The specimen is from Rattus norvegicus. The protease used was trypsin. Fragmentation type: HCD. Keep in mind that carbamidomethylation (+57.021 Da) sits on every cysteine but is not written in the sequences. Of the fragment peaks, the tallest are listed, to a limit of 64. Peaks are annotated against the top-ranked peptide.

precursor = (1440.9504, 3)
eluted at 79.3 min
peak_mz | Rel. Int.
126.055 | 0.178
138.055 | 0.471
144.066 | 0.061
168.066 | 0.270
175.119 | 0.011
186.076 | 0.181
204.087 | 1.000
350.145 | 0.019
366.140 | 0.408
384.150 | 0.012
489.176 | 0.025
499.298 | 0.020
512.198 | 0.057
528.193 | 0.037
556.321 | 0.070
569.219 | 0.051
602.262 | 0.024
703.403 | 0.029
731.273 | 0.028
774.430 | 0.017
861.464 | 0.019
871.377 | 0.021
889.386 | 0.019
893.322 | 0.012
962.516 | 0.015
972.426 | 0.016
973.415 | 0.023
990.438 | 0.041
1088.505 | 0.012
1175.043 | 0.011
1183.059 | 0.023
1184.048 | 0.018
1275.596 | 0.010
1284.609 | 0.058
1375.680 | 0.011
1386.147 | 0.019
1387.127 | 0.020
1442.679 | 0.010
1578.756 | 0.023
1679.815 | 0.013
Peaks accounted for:
y1: 175.119
y4: 499.298
y5: 556.321
y7: 774.430
y8: 861.464
y9: 962.516
y13: 1375.680
b4: 489.176
b5: 602.262
b7: 889.386
b8: 990.438
b7-H2O: 871.377
b8-H2O: 972.426
b8-NH3: 973.415
oxonium HexNAc fragment: 138.055
oxonium HexNAc fragment: 144.066
oxonium HexNAc-2H2O: 168.066
oxonium HexNAc-H2O: 186.076
oxonium HexNAc: 204.087
oxonium HexHexNAc: 366.140
oxonium HexHexNAcFuc: 512.198
oxonium Hex2HexNAc: 528.193
Y0^2+: 1183.059
Y1^2+: 1284.609
Y2^2+: 1386.147
Matches:
  NNMEITWTPMNATSAFGPNLR carrying about 1956 Da of N-glycan of unsettled composition: probable, 90%